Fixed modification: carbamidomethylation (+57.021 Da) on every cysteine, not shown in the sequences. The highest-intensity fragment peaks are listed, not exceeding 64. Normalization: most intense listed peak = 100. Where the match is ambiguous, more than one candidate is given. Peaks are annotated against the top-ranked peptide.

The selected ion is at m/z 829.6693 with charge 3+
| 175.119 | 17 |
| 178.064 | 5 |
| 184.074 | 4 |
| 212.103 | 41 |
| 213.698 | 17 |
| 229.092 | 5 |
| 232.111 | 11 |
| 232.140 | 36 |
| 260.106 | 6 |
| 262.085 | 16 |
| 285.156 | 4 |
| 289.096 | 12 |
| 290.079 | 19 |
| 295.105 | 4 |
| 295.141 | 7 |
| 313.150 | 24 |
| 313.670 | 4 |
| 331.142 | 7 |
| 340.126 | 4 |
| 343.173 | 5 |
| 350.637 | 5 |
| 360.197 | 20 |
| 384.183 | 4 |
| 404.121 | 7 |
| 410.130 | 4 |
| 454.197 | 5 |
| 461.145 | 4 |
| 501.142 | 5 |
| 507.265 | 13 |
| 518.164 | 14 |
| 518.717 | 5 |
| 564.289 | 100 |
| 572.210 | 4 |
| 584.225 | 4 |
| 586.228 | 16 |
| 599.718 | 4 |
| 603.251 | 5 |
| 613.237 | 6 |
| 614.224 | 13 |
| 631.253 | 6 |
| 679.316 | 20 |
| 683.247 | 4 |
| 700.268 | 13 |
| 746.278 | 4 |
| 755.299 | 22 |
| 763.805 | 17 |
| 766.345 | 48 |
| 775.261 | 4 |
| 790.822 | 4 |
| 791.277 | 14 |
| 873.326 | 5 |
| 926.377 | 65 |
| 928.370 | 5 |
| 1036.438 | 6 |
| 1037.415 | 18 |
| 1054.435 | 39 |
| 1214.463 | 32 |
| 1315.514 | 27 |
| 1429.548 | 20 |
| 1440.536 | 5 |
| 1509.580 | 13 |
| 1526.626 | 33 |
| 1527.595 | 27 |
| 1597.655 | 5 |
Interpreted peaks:
- 175.119: y1
- 232.140: y2
- 360.197: y3
- 507.265: y4
- 564.289: y5
- 679.316: y6
- 766.345: y7
- 926.377: y8
- 1054.435: y9
- 1214.463: y10
- 1315.514: y11
- 1429.548: y12
- 763.805: y13 2+
- 1597.655: y14
- 290.079: b2
- 404.121: b3
- 461.145: b4
- 518.164: b5
- 631.253: b6
- 791.277: b7
- 343.173: y3-NH3
- 1037.415: y9-NH3
- 518.717: y9-H2O 2+
- 1509.580: y13-NH3
- 755.299: y13-NH3 2+
- 790.822: y14-NH3 2+
- 501.142: b5-NH3
- 613.237: b6-H2O
- 614.224: b6-NH3
- 873.326: b8-NH3
- 262.085: a2
- 603.251: a6
- 212.103: int(PN)
- 229.092: int(NGG)
- 232.111: int(CV-CO)
- 260.106: int(CV)
- 289.096: int(CQ)
- 295.141: int(PNT-H2O)
- 313.150: int(PNT)
- 331.142: int(GLC)
Best candidate: CENGGLCVAPNTCQCSDGFQGR (prob. 0.99)
Modified residues: only the fixed ones
Calculated monoisotopic mass: 2485.9831 Da
Backbone bonds with an ion: 20 of 21
Observed mass: 2485.986 Da

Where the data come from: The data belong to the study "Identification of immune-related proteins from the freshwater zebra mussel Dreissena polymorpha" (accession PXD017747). Material from Dreissena polymorpha was analysed. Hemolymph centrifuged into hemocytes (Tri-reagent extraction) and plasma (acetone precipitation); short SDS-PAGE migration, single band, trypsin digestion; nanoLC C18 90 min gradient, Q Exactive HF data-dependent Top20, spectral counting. The enzyme used for digestion was trypsin. Source instrument: Q Exactive HF.